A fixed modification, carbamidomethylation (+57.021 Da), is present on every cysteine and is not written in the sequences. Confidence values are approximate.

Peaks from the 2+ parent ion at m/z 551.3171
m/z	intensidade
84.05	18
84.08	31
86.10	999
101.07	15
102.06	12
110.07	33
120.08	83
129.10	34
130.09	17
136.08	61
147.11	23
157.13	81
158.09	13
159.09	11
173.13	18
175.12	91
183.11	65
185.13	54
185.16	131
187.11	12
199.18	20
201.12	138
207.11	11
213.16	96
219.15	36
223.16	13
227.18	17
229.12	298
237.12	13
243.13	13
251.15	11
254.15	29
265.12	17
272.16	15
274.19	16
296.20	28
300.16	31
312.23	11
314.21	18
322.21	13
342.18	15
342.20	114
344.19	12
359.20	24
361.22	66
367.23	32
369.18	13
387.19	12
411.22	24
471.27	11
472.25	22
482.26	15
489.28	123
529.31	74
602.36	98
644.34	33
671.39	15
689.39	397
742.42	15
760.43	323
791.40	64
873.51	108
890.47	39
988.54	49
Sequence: LDLASLQSVR
Conf.: very strong
Error: +0.6 ppm | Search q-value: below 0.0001 | Precursor neutral mass: 1100.620 Da
Ions assigned: 84.05 is imm Q-NH3, 86.10 is imm L/I, 101.07 is imm Q, 157.13 is int LA-CO, 158.09 is y1-NH3, 175.12 is y1, 185.13 is int LA, 187.11 is int SV, 201.12 is a2, 229.12 is b2, 254.15 is int LAS-H2O, 272.16 is int LAS, 274.19 is y2, 300.16 is int DLA, 314.21 is a3, 342.20 is b3, 344.19 is y3-NH3, 361.22 is y3, 387.19 is int DLAS, 471.27 is y4-H2O, 472.25 is y4-NH3, 482.26 is b5-H2O, 489.28 is y4, 602.36 is y5, 671.39 is y6-H2O, 689.39 is y6, 742.42 is y7-H2O, 760.43 is y7, 873.51 is y8, 988.54 is y9

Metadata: The sample was obtained from Dicentrarchus labrax. Recorded for this sample: material: liver; time: 85 days of feeding. Proteins were proteolysed with trypsin. The instrument was Q Exactive.